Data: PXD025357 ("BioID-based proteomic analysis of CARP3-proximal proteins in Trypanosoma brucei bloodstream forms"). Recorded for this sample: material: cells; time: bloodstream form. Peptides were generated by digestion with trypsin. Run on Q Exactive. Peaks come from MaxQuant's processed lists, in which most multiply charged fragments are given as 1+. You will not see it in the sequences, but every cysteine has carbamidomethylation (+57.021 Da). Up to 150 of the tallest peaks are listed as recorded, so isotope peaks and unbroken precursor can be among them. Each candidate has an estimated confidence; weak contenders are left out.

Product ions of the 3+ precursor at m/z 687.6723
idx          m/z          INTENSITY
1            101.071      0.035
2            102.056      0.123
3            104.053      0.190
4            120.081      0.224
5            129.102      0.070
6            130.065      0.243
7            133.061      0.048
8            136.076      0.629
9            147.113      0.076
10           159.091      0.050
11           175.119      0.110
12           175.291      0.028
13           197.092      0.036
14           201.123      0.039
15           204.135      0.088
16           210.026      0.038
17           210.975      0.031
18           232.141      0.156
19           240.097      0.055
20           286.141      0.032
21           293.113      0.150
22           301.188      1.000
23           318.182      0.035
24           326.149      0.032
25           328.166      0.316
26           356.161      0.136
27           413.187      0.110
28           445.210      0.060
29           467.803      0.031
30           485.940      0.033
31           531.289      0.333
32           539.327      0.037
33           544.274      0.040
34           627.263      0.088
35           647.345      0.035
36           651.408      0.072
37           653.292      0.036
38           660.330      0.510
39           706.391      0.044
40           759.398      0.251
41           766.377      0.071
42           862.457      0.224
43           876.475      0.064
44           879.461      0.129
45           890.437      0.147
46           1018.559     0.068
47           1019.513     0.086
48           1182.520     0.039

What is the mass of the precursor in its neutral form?
2059.995 Da. Working: subtract the proton mass 1.00728 from the m/z, then multiply by 3.

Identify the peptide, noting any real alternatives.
{"QIM(+15.99)TYLLYEMVEGLEGR": "99%"}

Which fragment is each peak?
y1 175.12
y2 232.14
y5 531.29
y6 660.33
y7 759.40
y8 890.44
b5 653.29
b6 766.38
b7 879.46
a1 101.07
int. VEG 286.14
int. YE 293.11
Imm-E 102.06
Imm-M 104.05
Imm-Y 136.08

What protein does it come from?
Phosphotransferase (Tb10.70.5800, Q38C41), residues 47 to 63; it is shared, with other genes numbering 1.

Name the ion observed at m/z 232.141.
You are looking at y2 at m/z 232.141, which corresponds to the last 2 residues (GR), charge 1+.

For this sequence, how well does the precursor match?
The error is -0.4 ppm relative to the theoretical m/z of 687.6726.